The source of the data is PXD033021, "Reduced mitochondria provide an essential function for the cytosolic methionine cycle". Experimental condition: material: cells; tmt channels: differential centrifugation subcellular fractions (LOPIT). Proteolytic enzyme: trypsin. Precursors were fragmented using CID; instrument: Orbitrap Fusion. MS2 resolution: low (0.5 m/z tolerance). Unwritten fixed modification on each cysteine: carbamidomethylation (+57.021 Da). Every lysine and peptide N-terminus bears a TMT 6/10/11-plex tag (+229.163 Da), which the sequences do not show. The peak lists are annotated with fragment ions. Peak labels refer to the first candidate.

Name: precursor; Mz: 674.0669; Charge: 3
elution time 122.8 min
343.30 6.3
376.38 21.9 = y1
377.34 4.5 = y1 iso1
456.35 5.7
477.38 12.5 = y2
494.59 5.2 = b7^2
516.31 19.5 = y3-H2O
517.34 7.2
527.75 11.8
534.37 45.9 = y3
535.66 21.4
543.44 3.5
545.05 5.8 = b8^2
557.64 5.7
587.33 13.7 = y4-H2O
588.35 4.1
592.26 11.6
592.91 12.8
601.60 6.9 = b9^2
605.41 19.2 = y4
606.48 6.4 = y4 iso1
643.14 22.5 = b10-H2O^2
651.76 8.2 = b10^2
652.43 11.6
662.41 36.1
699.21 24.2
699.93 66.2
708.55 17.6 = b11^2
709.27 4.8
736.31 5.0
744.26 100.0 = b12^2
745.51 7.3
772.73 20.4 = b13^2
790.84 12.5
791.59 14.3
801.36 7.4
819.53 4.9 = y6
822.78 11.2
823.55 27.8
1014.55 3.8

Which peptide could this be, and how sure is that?
#1 ATFNPNLTITIAGTK - 99%

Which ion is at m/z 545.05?
The peak at m/z 545.05 is assigned to b8^2, which represents the first 8 residues (ATFNPNLT), charge 2+.

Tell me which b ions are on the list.
b7, b8, b9, b10, b11, b12 and b13.

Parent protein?
Uncharacterized protein (PAPYR_1427, A0ABQ8USX2), residues 512 to 526.

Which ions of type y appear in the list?
y1, y2, y3, y4 and y6.